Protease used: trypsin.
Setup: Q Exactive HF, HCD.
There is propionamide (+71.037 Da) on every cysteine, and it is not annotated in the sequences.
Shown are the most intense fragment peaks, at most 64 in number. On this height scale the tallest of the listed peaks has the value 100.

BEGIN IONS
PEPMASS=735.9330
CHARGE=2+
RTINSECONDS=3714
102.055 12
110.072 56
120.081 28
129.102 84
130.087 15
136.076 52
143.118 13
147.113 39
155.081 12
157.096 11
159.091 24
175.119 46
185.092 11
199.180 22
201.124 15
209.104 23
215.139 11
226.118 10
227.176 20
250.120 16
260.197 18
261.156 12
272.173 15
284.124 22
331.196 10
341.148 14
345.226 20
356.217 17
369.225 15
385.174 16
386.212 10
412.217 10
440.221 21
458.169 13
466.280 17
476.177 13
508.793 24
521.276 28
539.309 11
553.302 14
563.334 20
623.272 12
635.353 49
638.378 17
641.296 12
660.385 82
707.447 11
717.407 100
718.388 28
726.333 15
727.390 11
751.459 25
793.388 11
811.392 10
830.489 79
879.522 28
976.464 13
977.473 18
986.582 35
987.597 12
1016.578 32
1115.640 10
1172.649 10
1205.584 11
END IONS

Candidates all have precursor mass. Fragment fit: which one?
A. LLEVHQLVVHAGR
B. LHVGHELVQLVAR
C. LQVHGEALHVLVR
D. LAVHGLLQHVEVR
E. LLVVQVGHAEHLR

A = LLEVHQLVVHAGR. Matched b and y ions per candidate: 10 for A, 2 for B, 1 for C, 1 for D and 2 for E.

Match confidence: very strong
Peak identities:
110.072: immonium H
175.119: y1
1016.578: y9
879.522: y8
751.459: y7
508.793: y9^2
199.180: a2
227.176: b2
356.217: b3
638.378: y6
102.055: immonium E
539.309: y5
1115.640: y10